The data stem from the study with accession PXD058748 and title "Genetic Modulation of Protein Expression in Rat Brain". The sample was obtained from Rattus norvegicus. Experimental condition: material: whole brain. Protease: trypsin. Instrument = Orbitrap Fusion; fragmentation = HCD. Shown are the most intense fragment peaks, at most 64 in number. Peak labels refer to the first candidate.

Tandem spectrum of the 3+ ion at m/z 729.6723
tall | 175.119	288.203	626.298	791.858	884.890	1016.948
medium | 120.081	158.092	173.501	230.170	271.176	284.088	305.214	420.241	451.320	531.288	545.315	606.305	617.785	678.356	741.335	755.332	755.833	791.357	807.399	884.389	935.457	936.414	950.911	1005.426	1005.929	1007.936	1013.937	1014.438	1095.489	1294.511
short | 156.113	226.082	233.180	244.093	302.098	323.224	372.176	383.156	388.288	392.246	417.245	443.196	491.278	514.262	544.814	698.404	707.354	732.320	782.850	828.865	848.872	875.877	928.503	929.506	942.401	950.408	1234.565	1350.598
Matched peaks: 175.119 is y1 +R, 288.203 is y2 +L, 417.245 is y3 +E, 531.288 is y4 +N, 678.356 is y5 +F, 807.399 is y6 +E, 935.457 is y7 +Q, 1095.489 is y8 +C(+57.02), 626.298 is y9++ +R, 791.357 is y12++ +TND, 848.872 is y13++ +D, 884.389 is y14++ +A, 420.241 is b1 +(+304.21)-D, 491.278 is b2 +A, 606.305 is b3 +D, 707.354 is b4 +T, 755.332 is b10++, 828.865 is b11++ +F, 950.408 is b13++ +NE, 158.092 is y1-NH3, 271.176 is y2-NH3, 514.262 is y4-NH3, 732.320 is y11-NH3++, 782.850 is y12-NH3++, 875.877 is y14-NH3++, 392.246 is a1, 226.082 is NE-H2O internal, 244.093 is NE internal, 120.081 is immonium F, 305.214 is tag ion, 755.833 is b10++ iso1, 791.858 is y12++ iso1
Proposed peptide: (+304.21)-DADTNDRC(+57.02)QEFNELR, near certain
Elemental formula: C82[13C]7H140N26[15N]2O34S | Share of listed intensity explained: 63% | Bond coverage: 13 of 14 | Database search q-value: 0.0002 | Species: Rattus norvegicus | Measured neutral mass: 2185.995 Da